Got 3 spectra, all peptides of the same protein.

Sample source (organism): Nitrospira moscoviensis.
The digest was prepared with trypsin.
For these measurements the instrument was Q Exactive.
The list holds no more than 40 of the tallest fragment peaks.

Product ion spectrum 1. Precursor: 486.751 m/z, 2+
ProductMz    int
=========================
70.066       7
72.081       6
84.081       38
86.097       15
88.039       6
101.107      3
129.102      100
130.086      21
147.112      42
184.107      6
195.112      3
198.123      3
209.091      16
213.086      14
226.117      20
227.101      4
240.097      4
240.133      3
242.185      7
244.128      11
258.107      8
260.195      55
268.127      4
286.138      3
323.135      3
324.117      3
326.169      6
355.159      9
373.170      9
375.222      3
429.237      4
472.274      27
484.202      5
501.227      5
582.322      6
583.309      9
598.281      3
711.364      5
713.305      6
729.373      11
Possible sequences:
#1 SGVPIEQDK | secure, 98%
Fragment matches: immonium P at 70.066, immonium V at 72.081, immonium K-NH3 at 84.081, immonium L/I at 86.097, immonium D at 88.039, immonium K at 101.107, y1-H2O at 129.102, y1-NH3 at 130.086, y1 at 147.112, b3-H2O at 226.117, b3 at 244.128, y3-NH3 at 373.170, y4-H2O at 501.227, b6 at 583.309, b7 at 711.364, y6 at 729.373

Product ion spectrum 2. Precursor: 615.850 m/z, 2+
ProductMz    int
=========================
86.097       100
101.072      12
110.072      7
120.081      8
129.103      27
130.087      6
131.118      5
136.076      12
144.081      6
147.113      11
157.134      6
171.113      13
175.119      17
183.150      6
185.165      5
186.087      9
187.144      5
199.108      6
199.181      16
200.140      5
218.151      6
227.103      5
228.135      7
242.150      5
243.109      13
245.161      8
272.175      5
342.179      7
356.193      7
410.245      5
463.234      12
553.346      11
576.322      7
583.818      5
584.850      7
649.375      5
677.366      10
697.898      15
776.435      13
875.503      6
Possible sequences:
#1 IGGQVVTIGGMAK | secure, 99%
Fragment matches: immonium L/I at 86.097, immonium Q at 101.072, y1-H2O at 129.103, y1-NH3 at 130.087, y1 at 147.113, b2 at 171.113, int. GQ at 186.087, a3 at 200.140, y2 at 218.151, b3 at 228.135, int. GGQ at 243.109, int. GGQV at 342.179, b4 at 356.193, y5 at 463.234, y6 at 576.322, y7 at 677.366, y8 at 776.435, y9 at 875.503

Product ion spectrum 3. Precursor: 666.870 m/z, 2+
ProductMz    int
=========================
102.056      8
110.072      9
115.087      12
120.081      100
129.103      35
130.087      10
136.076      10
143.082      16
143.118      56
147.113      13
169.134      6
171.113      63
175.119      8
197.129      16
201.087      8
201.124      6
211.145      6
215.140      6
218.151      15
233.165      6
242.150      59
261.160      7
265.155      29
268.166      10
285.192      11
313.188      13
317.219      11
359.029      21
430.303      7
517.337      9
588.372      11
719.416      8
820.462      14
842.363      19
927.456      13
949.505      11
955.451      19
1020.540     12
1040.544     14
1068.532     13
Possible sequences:
#1 GLAAAETMASLVAK | probable, 90%
Fragment matches: immonium E at 102.056, int. AA-CO at 115.087, y1-H2O at 129.103, y1-NH3 at 130.087, int. AA at 143.082, a2 at 143.118, y1 at 147.113, b2 at 171.113, int. AE at 201.087, y2-NH3 at 201.124, y2 at 218.151, b3 at 242.150, a4 at 285.192, b4 at 313.188, y3 at 317.219, y4 at 430.303, y5 at 517.337, y6 at 588.372, y7 at 719.416, y8 at 820.462, y9 at 949.505, y10 at 1020.540

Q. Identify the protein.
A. Arginine biosynthesis bifunctional protein ArgJ (argJ, A0A0K2GBD1).

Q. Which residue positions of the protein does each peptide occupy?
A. GLAAAETMASLVAK (86-99), IGGQVVTIGGMAK (164-176), SGVPIEQDK (326-334).

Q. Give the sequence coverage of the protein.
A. 36 of 401 residues covered (9%).